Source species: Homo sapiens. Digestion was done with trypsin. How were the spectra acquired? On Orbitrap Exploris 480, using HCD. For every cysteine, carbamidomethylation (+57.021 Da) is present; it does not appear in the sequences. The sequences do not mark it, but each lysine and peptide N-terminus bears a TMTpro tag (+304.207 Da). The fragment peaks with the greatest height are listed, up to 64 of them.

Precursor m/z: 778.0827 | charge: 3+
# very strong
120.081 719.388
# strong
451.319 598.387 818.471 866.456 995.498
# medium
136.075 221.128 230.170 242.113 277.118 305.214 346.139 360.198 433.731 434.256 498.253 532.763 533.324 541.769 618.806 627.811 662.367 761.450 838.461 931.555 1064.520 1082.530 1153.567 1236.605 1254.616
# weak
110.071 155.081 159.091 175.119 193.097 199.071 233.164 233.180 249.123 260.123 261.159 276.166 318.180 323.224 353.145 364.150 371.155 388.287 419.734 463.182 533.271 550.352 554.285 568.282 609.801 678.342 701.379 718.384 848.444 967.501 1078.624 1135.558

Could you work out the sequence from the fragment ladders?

Precursor m/z 778.0827 at 3+ works out to 2331.226 Da neutral mass.

y ladder as read from the C-terminus, with water plus a proton (19.018) as the base:
y1 451.319: +432.301 = K(+304.21)
y2 598.387: +147.068 = F
y3 761.450: +163.063 = Y
y4 818.471: +57.021 = G
y5 931.555: +113.084 = L/I
y6 1078.624: +147.069 = F
Remaining mass between the last y ion and MH+: 1253.61 = a gap, not read here

b series, reading in from the N-terminus, initial value a proton (1.007):
b1 434.256: +433.249 = E with the terminal +304.21
b2 533.324: +99.068 = V
b3 662.367: +129.043 = tentatively E
b4 719.388: +57.021 = G
b5 866.456: +147.068 = F
b6 995.498: +129.042 = E
b7 1082.530: +87.032 = S
b8 1153.567: +71.037 = A
b9 1254.616: +101.049 = T

These steps get as far as EV[129.043]GFESATFLGYFK, leaving the gaps open. Read L as L or I.

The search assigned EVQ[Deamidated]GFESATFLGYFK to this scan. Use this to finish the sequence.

- Q[Deamidated]: calculated 129.043, observed 129.043
Whole peptide: calculated 2331.228 Da, measured 2331.226.

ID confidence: secure, 99%
Assigned peaks: [(451.32, "y1"), (598.39, "y2"), (761.45, "y3"), (818.47, "y4"), (931.56, "y5"), (1078.62, "y6"), (434.26, "b1"), (533.32, "b2"), (662.37, "b3"), (719.39, "b4"), (866.46, "b5"), (995.50, "b6"), (1082.53, "b7"), (1153.57, "b8"), (1254.62, "b9"), (701.38, "b4-H2O"), (848.44, "b5-H2O"), (1064.52, "b7-H2O"), (1135.56, "b8-H2O"), (1236.61, "b9-H2O"), (838.46, "a5"), (967.50, "a6"), (221.13, "TF-CO internal"), (233.16, "FL-CO internal"), (242.11, "SAT-H2O internal"), (249.12, "TF internal"), (260.12, "SAT internal"), (261.16, "FL internal"), (277.12, "FE internal"), (318.18, "FLG internal"), (346.14, "FES-H2O internal"), (364.15, "FES internal"), (463.18, "Q[Deamidated]GFE internal"), (120.08, "imm F"), (136.08, "imm Y"), (305.21, "whole tag")]